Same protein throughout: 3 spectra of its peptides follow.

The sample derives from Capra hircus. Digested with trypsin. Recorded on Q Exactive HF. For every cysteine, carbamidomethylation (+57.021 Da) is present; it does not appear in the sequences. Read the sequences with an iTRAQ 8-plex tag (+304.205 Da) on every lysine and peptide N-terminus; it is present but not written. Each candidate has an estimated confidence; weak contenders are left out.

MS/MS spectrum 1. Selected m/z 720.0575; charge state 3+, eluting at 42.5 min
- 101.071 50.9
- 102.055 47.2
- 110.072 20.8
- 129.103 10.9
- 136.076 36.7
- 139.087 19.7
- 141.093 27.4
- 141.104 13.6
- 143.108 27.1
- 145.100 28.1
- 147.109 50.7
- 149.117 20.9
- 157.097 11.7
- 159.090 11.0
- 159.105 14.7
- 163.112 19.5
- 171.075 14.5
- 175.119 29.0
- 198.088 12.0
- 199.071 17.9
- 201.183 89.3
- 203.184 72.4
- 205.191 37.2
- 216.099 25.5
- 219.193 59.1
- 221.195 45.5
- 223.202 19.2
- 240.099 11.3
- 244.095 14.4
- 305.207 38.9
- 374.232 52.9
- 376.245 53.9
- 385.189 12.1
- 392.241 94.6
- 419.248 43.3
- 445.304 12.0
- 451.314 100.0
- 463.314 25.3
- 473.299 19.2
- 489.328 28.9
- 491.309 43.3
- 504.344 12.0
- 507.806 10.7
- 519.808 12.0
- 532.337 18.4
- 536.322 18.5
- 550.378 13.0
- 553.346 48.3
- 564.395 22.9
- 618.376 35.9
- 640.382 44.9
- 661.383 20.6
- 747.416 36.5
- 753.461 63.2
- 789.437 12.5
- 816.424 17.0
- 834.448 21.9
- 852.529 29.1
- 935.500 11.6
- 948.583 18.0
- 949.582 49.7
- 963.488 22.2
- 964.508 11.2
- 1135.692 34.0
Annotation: 101.071 (Imm-Q), 102.055 (Imm-E), 175.119 (y1), 376.245 (b1), 489.328 (b2), 536.322 (y5-NH3), 553.346 (y5), 618.376 (b3), 640.382 (y6), 747.416 (b4), 753.461 (y7), 834.448 (b5), 852.529 (y8), 935.500 (a6), 963.488 (b6)
Leading candidate: ALEESEQSQVISPPLAR
Conf.: 99%

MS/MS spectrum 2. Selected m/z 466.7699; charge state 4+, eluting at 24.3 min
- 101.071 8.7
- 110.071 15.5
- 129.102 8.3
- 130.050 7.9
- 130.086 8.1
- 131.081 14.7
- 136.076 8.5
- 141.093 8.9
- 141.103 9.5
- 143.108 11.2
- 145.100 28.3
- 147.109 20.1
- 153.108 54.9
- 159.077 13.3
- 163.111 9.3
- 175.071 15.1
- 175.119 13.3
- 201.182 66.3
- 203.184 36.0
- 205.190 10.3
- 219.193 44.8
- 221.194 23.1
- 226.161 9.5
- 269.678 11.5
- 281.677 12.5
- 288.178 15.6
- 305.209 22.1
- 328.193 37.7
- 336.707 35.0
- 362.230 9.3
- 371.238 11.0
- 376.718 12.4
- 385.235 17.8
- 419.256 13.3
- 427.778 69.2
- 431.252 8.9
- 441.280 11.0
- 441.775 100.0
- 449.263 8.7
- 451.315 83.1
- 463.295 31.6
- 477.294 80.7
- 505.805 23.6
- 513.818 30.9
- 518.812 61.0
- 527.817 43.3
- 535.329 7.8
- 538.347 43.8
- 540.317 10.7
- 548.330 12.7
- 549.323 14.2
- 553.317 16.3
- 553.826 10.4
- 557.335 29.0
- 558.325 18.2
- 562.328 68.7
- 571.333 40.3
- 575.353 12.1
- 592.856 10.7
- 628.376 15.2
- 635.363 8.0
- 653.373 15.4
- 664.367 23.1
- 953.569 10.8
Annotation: 131.081 (internal SA-CO), 159.077 (internal SA), 226.161 (y1++), 269.678 (y2++), 288.178 (b2++), 305.209 (tag ion), 328.193 (b3-NH3++), 336.707 (b3++), 376.718 (b4-NH3++), 385.235 (b4++), 419.256 (b1), 441.775 (b5++), 451.315 (y1), 477.294 (b6++), 518.812 (b7-H2O++), 527.817 (b7++), 538.347 (y2), 558.325 (b2-NH3), 562.328 (b8-H2O++), 571.333 (b8++), 575.353 (b2), 635.363 (y3-NH3), 953.569 (b6)
Leading candidate: NRPPLATSANSK
Conf.: 90%

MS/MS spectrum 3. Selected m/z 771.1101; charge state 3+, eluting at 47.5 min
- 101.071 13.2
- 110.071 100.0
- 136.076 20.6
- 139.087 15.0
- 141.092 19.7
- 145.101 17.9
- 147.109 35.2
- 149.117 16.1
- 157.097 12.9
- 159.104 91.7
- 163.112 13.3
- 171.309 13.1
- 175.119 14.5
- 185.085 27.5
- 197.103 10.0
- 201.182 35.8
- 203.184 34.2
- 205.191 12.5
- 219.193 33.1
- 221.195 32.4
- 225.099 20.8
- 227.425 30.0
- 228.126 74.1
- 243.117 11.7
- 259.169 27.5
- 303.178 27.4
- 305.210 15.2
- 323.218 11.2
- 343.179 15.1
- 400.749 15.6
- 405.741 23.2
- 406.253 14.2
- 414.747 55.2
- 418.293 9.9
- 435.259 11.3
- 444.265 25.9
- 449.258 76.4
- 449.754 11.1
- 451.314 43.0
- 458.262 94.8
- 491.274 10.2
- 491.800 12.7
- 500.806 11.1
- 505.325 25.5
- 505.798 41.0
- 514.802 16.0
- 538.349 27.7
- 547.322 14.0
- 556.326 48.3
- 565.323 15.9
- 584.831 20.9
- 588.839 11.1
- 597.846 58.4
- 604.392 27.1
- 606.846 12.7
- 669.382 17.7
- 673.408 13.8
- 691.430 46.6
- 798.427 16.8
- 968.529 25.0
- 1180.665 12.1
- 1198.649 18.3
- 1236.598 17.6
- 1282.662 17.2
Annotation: 110.071 (Imm-H), 197.103 (internal SH-CO), 225.099 (internal SH), 305.210 (tag ion), 405.741 (b5-H2O++), 406.253 (b1), 414.747 (b5++), 449.258 (b6-H2O++), 451.314 (y1), 458.262 (b6++), 505.325 (b2), 505.798 (b7-H2O++), 514.802 (b7++), 538.349 (y2), 556.326 (b8-H2O++), 565.323 (b8++), 604.392 (b3), 606.846 (b9-H2O++), 669.382 (y3), 673.408 (b4-H2O), 691.430 (b4), 798.427 (y4), 968.529 (y6)
Leading candidate: TVVSHSLTTLGIEMSK
Conf.: 99%

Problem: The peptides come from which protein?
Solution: Thymopoietin (TMPO, A0A452E7H8).

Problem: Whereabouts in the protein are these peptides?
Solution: NRPPLATSANSK (49-60), ALEESEQSQVISPPLAR (355-371), TVVSHSLTTLGIEMSK (458-473).

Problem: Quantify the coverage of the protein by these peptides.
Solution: Coverage by residue: 45 of 689 (7%).